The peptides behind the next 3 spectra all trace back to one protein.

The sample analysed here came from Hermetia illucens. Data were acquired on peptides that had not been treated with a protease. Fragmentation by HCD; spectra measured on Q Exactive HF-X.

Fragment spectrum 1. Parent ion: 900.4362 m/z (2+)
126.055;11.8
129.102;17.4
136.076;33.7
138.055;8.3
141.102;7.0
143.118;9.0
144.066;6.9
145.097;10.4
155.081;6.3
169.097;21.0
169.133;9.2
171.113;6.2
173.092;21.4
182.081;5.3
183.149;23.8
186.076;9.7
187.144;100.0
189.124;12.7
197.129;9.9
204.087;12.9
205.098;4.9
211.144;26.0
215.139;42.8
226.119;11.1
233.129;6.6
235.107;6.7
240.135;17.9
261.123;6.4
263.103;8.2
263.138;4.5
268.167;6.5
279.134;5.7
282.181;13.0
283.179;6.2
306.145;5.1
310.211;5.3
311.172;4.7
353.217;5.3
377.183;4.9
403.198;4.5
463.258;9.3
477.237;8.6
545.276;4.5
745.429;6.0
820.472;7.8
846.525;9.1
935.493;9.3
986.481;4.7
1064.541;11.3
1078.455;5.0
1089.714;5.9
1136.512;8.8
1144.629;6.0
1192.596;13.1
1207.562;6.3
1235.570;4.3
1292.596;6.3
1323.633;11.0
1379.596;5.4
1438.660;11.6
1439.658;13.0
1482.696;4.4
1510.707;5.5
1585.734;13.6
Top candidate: TIFDMQEDRVGFATAV
Conf.: high
Peak assignments:
  171.11 y2-18
  187.14 a2
  189.12 y2
  197.13 b2-18
  215.14 b2
  377.18 internal GFAT
  477.24 b4
  820.47 y8
  935.49 y9
  1064.54 y10
  1136.51 b9
  1192.60 y11
  1235.57 b10
  1292.60 b11
  1323.63 y12
  1438.66 y13
  1439.66 b12
  1510.71 b13
  1585.73 y14

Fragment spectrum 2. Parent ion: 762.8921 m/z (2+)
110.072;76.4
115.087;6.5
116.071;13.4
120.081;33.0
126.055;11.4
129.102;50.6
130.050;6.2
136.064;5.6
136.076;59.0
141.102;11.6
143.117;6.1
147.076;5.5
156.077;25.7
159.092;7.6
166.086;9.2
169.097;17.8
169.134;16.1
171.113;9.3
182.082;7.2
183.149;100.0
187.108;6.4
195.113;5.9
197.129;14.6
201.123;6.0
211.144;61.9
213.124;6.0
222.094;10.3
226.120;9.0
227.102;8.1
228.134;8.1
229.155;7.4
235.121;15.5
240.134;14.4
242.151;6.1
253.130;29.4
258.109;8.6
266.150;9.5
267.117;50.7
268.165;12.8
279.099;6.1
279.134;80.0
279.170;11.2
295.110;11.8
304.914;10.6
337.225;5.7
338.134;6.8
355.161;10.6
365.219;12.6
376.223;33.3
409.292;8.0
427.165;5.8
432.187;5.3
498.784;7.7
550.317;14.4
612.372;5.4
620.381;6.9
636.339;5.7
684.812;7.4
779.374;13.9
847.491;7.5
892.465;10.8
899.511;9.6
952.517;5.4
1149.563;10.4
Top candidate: MYDQKLIQEPIF
Conf.: high
Peak assignments:
  120.08 immonium F
  136.08 immonium Y
  166.09 y1
  267.12 a2
  279.17 y2
  295.11 b2
  355.16 internal QEP
  376.22 y3
  779.37 b6
  892.47 b7
  1149.56 b9

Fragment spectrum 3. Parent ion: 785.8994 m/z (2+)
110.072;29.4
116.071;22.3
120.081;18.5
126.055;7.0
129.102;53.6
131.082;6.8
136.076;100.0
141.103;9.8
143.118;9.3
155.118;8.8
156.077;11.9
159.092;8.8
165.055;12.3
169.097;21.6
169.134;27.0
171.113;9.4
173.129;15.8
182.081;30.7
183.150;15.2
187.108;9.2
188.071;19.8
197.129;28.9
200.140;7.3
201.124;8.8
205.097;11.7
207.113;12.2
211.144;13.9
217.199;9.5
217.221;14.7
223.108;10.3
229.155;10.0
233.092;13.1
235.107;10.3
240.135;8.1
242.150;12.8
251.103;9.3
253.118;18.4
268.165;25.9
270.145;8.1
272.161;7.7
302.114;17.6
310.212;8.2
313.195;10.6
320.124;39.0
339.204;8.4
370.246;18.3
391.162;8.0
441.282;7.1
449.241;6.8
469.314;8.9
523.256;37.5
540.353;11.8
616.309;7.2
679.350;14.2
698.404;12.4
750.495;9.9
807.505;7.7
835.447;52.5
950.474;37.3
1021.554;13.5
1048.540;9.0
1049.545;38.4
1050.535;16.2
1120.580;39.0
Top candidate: YSSIAVDGVRPPFY
Conf.: high
Peak assignments:
  120.08 immonium F
  136.08 immonium Y
  182.08 y1
  223.11 a2
  233.09 b2-18
  251.10 b2
  272.16 internal SIA
  320.12 b3-18
  523.26 y4
  835.45 y7
  950.47 y8
  1048.54 b10
  1049.55 y9
  1120.58 y10

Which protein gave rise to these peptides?
Peptidase A1 domain-containing protein (HERILL_LOCUS15311, A0A7R8Z0U6).

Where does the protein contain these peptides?
YSSIAVDGVRPPFY (180-193), MYDQKLIQEPIF (195-206), TIFDMQEDRVGFATAV (371-386).

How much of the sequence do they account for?
Sequence coverage is 11% (42 of 386 residues).